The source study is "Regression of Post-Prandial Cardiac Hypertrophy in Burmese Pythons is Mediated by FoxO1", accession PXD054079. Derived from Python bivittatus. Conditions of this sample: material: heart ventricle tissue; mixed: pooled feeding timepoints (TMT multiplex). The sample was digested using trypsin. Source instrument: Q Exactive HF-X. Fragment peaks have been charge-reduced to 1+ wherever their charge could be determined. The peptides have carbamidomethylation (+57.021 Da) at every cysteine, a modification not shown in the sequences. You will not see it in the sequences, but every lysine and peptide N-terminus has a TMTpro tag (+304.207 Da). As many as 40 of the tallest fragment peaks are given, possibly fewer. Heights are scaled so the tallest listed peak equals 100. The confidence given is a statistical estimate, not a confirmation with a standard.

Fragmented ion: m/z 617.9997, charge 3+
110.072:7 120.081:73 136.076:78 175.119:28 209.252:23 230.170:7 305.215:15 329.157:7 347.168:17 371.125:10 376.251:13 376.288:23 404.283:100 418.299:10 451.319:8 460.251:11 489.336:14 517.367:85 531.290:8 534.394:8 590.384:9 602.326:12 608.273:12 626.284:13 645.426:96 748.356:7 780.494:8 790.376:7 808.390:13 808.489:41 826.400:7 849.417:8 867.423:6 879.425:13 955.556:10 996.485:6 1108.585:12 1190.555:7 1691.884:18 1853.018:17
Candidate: none found